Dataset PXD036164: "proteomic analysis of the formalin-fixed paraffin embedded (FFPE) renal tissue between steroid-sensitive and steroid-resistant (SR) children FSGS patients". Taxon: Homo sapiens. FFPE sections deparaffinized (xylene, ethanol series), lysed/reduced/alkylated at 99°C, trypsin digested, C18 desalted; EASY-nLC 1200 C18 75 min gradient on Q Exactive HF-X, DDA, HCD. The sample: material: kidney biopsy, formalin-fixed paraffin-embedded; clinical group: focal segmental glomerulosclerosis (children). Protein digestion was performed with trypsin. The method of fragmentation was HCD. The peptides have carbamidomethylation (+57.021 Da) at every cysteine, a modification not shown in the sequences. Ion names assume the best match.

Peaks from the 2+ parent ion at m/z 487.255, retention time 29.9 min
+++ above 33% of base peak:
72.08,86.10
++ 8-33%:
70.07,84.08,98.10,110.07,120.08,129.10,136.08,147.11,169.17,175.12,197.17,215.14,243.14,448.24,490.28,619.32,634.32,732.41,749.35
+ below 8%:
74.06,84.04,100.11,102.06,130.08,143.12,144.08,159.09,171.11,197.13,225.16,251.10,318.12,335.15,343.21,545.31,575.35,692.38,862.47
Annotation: 175.12 [y1] | 335.15 [y2] | 448.24 [y3] | 634.32 [y4] | 243.14 [b2] | 215.14 [a2] | 70.07 [immonium P] | 84.04 [immonium E-H2O] | 86.10 [immonium L/I] | 102.06 [immonium E] | 159.09 [immonium W]
Proposed sequence: LEPWLCR
Match probability: 99%
Runners-up: n/a
Modified residues: only the fixed ones; Elemental formula: C44H68N12O11S; Calculated monoisotopic mass: 972.4851 Da; Explained intensity: 42%; Cleavages seen: 5 of 6; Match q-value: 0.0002; Protein's organism: Homo sapiens